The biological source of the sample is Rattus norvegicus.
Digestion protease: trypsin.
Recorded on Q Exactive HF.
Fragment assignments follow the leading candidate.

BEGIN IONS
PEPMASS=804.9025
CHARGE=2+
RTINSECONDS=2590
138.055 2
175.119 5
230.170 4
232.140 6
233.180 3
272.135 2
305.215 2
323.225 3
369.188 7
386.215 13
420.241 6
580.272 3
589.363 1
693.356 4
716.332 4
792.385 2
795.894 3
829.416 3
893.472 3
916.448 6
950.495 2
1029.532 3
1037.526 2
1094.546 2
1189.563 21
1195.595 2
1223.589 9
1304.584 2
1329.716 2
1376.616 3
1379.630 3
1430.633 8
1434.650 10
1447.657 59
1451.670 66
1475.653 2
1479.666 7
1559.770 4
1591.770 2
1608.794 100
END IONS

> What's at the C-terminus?
Arginine (R)

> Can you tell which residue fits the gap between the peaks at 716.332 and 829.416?
Between the peaks lies a gap of 113.084, matching leucine or isoleucine (L/I), for which the residue mass is 113.084.

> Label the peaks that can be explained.
175.119 -> y1 +R, 386.215 -> y3 +PN, 716.332 -> y7, 829.416 -> y8 +L, 916.448 -> y9 +S, 1029.532 -> y10 +I, 1189.563 -> y11 +C[Carbamidomethyl], 420.241 -> b1 +[TMTpro]-D, 580.272 -> b2 +C[Carbamidomethyl], 693.356 -> b3 +I, 893.472 -> b5 +SL, 950.495 -> b6 +G, 1037.526 -> b7 +S, 1094.546 -> b8 +G, 1223.589 -> b9 +E, 272.135 -> y2-17, 369.188 -> y3-17, 1195.595 -> a9, 795.894 -> parent-18^2, 1608.794 -> parent, 305.215 -> whole tag

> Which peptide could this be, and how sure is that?
[TMTpro]-DC[Carbamidomethyl]ISLGSGEPNR
Probability: 99%